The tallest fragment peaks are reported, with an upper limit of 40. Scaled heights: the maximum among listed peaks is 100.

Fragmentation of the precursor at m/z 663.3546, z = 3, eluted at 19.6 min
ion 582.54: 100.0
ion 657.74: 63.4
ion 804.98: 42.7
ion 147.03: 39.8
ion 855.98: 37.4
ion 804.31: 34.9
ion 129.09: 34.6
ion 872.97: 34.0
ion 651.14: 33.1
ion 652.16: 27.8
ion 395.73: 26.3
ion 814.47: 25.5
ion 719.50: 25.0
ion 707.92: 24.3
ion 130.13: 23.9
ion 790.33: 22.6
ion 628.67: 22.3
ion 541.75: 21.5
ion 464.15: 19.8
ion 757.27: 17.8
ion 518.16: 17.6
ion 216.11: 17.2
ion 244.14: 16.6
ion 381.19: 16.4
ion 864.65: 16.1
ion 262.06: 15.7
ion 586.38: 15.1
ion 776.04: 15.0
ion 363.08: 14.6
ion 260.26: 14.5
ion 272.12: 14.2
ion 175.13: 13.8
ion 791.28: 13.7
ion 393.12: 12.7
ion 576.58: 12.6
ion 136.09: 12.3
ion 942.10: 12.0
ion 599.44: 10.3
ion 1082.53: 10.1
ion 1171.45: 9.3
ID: NEHGLHARPGTMLVNTIK
Estimated confidence: firm
Modifications: none | Monoisotopic mass: 1987.0422 Da | Cleavages seen: 10 of 17 | Precursor neutral mass: 1987.042 Da | Residues the ladder does not order: N1-E2, A7-L13
Ions assigned:
129.09,y1-H2O
147.03,y1
216.11,a2
244.14,b2
260.26,y2
363.08,b3-H2O
381.19,b3
582.54,y16^3+
651.14,y12^2+
657.74,p-H2O^3+
707.92,b13^2+
719.50,y13^2+
757.27,b14^2+
776.04,y14^2+
804.31,y15^2+
814.47,b15^2+
855.98,b16-H2O^2+
872.97,y16^2+

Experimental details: Digestion was done with trypsin. These are HCD spectra acquired on Orbitrap Fusion. Fragment tolerance: 0.5 m/z.